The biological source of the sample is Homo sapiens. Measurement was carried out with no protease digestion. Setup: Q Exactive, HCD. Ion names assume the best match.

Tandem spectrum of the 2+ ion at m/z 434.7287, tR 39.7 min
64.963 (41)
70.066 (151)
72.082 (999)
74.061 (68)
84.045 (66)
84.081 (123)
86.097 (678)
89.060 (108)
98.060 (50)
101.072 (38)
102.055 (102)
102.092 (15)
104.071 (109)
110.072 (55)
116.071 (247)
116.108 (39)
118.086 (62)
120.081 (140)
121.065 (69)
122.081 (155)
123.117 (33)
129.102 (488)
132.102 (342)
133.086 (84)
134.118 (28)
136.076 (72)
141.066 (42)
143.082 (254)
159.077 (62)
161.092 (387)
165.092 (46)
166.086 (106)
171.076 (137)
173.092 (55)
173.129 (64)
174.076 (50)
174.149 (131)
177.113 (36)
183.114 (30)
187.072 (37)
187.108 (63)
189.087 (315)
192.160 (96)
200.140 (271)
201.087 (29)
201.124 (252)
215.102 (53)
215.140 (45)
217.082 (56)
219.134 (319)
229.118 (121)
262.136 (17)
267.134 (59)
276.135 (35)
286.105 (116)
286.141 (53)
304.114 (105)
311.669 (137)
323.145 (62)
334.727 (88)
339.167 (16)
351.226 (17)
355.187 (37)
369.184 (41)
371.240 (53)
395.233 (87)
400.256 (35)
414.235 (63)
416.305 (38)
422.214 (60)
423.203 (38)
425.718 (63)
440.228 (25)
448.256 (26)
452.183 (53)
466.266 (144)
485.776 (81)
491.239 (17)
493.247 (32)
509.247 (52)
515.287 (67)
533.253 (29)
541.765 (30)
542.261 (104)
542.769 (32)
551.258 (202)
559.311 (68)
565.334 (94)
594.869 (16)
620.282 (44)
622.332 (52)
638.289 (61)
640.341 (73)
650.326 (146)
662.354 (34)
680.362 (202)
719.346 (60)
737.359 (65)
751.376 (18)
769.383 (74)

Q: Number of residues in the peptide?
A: It has 8 residues.

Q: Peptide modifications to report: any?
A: Nope.

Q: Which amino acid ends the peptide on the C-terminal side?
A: Leucine or isoleucine, written L/I.

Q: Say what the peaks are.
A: y1 = 132.10, y2 = 219.13, y6 = 640.34, y7 = 769.38, b2 = 229.12, b3 = 286.14, b4 = 423.20, b5 = 551.26, b5 2+ = 276.14, b6 = 650.33, b7 = 737.36, b7 2+ = 369.18, y6-H2O = 622.33, y6-H2O 2+ = 311.67, y7-H2O = 751.38, b5-H2O = 533.25, b7-H2O = 719.35, a2 = 201.12, int. GHQ = 323.15, int. GHQV = 422.21, immonium V = 72.08, immonium E-H2O = 84.05, immonium L/I = 86.10, immonium Q = 101.07, immonium E = 102.06, immonium H = 110.07

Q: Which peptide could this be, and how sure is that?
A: VEGHQVSL
Posterior probability: 0.99
Runners-up: none close

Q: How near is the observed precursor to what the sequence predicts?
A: Using the theoretical m/z of 434.7298, one obtains an error of -2.5 ppm.

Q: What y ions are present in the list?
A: y1, y2, y6 and y7.

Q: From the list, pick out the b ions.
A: b2, b3, b4, b5, b6 and b7.